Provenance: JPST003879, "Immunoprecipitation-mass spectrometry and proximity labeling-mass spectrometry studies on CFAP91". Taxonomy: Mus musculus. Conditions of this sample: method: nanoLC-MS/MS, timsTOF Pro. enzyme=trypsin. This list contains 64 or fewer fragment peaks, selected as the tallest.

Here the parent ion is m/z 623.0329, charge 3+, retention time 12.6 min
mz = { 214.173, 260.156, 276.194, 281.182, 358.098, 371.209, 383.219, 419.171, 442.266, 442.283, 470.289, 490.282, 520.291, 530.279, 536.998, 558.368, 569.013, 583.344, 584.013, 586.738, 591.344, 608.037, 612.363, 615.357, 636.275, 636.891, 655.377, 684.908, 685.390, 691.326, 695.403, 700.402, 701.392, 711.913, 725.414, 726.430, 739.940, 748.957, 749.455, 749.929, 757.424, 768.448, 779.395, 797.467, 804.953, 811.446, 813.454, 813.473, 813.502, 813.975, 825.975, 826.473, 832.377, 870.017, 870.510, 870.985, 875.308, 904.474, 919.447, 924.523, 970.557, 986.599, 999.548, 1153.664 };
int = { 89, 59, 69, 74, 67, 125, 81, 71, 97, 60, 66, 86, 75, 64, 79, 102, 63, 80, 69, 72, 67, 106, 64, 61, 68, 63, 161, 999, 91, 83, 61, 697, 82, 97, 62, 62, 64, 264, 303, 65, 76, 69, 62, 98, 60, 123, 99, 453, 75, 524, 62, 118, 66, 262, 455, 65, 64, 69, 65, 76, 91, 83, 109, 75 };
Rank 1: (cam)-ALEKPERPFLAILGGAK
Assignment confidence: likely
Next best: none
Neutral mass: 1866.077 Da
Peak annotations: y6 558.37; y10 986.60; y13^2 684.91; y14^2 748.96; y15^2 813.47; y16^2 870.02; b11^2 655.38; b12^2 711.91; b13^2 768.45; y7-NH3 612.36; y14-H2O^2 739.94; y15-NH3^2 804.95; y14^2 13C 749.46; y15^2 13C 813.98